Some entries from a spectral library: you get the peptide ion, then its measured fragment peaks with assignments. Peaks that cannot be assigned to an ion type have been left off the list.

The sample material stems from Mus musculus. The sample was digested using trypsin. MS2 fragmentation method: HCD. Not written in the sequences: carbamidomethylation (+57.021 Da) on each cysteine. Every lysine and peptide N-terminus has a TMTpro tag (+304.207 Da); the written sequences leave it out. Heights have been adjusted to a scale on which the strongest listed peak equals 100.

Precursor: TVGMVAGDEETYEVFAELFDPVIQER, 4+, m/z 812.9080
120.081 (18) (immonium F),
136.076 (9) (immonium Y),
169.134 (4) (PV-28 internal),
173.056 (2) (GD internal),
175.119 (8) (y(1)),
191.118 (3) (FA-28 internal),
197.129 (6) (PV internal),
201.087 (4) (AE internal),
213.087 (3) (DP internal),
219.113 (5) (FA internal),
237.124 (5) (TY-28 internal),
244.093 (5) (AGD internal),
245.077 (4) (DE internal),
259.093 (4) (EE internal),
265.119 (4) (TY internal),
293.114 (8) (YE internal),
302.099 (4) (GDE internal),
304.162 (4) (y(2)),
312.156 (3) (DPV internal),
348.156 (5) (FAE internal),
371.217 (4) (y(6)(2+)),
373.136 (3) (AGDE internal),
376.151 (3) (ETY-18 internal),
376.188 (3) (EVF internal),
392.182 (3) (YEV internal),
394.162 (5) (ETY internal),
406.263 (10) (b(1)),
415.194 (3) (y(3)-17),
432.221 (8) (y(3)),
505.332 (9) (b(2)),
545.306 (11) (y(4)),
562.353 (57) (b(3)),
644.374 (5) (y(5)),
665.399 (14) (a(4)),
693.394 (95) (b(4)),
724.402 (4) (y(6)-17),
741.427 (100) (y(6)),
764.468 (5) (a(5)),
792.463 (35) (b(5)),
856.454 (21) (y(7)),
863.500 (15) (b(6)),
920.522 (4) (b(7)),
1003.523 (22) (y(8)),
1035.549 (7) (b(8)),
1116.608 (10) (y(9)),
1164.593 (3) (b(9)),
1245.651 (7) (y(10)),
1293.634 (3) (b(10)),
1294.639 (3) (b(10) 13C),
1316.688 (7) (y(11)),
1317.691 (8) (y(11) 13C),
1463.759 (5) (y(12)),
1464.760 (9) (y(12) 13C)
ID confidence: 0.99